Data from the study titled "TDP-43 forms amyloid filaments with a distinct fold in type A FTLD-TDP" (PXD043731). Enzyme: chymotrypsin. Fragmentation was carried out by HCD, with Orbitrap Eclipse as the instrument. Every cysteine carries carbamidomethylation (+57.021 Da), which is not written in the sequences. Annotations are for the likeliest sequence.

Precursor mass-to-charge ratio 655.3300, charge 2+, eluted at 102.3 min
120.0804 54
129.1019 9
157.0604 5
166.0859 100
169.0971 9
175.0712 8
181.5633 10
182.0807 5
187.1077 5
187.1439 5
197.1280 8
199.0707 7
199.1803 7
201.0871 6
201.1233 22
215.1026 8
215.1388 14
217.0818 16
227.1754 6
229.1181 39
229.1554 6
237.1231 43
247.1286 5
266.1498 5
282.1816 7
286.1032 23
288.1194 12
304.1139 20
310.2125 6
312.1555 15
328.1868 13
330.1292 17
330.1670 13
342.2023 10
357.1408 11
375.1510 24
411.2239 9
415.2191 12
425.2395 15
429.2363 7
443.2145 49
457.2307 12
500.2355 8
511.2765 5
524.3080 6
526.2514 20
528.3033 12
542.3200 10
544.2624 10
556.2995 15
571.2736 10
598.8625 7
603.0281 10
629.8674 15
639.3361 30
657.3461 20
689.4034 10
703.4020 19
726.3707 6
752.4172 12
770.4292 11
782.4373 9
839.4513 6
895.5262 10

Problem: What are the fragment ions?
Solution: Imm-F at 120.08; internal SS-18 at 157.06; y1 at 166.09; internal SS at 175.07; internal DV-28 at 187.11; internal IT-28 at 187.14; internal IT-18 at 197.13; internal SE-18 at 199.07; internal EA at 201.09; a2 at 201.12; internal DV at 215.10; internal IT at 215.14; internal SE at 217.08; b2 at 229.12; y2 at 237.12; internal SSE-18 at 286.10; internal SEA at 288.12; internal SSE at 304.11; internal DIT-18 at 312.16; b3 at 328.19; internal DVD at 330.13; internal DIT at 330.17; internal SSEA at 375.15; a4 at 415.22; internal VDIT at 429.24; b4 at 443.21; a5 at 528.30; b5 at 556.30; b6-18 at 639.34; b6 at 657.35; b7-18 at 752.42; b7 at 770.43; b8-18 at 839.45

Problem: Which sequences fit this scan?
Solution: LDVDITLSSEAF (99%)

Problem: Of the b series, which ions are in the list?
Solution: b2, b3, b4, b5, b6 and b7.